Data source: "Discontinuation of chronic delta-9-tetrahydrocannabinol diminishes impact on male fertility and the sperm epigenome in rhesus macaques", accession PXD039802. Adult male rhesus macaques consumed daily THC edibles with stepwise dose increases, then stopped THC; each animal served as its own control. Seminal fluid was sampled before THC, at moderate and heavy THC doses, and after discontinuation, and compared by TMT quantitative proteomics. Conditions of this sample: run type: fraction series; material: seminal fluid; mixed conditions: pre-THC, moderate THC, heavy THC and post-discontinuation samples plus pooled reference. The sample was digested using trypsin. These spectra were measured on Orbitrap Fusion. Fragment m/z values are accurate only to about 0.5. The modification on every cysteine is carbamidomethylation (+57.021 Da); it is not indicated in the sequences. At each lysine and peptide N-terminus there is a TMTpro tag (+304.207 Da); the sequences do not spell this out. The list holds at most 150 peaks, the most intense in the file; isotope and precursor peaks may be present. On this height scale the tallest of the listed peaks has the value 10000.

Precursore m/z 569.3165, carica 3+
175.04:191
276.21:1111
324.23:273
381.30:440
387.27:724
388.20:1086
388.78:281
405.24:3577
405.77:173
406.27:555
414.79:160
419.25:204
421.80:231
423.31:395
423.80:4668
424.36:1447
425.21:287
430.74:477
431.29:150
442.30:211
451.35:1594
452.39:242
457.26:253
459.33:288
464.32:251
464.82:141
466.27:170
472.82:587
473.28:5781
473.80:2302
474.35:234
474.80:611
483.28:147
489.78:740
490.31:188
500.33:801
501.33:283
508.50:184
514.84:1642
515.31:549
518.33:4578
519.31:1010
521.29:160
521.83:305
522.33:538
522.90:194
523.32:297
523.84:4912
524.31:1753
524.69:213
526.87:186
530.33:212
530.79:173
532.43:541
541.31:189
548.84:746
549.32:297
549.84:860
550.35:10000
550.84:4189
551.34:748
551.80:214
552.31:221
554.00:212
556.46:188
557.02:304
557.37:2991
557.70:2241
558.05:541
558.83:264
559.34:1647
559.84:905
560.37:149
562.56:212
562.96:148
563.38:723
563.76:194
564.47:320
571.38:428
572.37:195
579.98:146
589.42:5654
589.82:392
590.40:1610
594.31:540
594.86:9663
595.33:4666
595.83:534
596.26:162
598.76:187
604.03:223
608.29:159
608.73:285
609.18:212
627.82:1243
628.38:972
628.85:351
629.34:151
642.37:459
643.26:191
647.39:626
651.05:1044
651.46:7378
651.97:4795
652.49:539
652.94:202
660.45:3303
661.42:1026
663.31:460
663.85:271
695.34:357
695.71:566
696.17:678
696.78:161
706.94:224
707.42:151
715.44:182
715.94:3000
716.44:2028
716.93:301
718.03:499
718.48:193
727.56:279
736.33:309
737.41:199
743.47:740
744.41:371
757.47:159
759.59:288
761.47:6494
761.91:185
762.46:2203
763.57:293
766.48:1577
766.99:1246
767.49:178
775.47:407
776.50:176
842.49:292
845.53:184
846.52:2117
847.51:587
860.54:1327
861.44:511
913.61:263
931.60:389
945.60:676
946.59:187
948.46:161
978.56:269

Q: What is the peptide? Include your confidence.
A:
- NIDQAVTAALETR | 0.99

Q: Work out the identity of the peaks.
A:
  276.21 y2
  381.30 y7++
  387.27 y3-H2O
  388.20 y3-NH3
  405.24 y3
  419.25 b1
  430.74 y8++
  473.28 b6++
  500.33 y4-H2O
  514.84 b7-H2O++
  518.33 y4
  519.31 y4 isotope
  523.84 b7++
  530.33 y10++
  532.43 b2
  550.35 b8-H2O++
  559.34 b8++
  571.38 y5-H2O
  572.37 y5-H2O isotope
  589.42 y5
  594.86 b9++
  647.39 b3
  651.46 b10++
  660.45 y6
  661.42 y6 isotope
  715.94 b11++
  761.47 y7
  766.48 b12++
  775.47 b4
  776.50 b4 isotope
  846.52 b5
  847.51 b5 isotope
  860.54 y8
  861.44 y8 isotope
  931.60 y9
  945.60 b6
  946.59 b6 isotope

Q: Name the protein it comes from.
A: Glutathione hydrolase (GGT1, F7HKK7), residues 518 to 530 (other genes whose proteins hold it: 1).

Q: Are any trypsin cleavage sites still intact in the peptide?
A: None.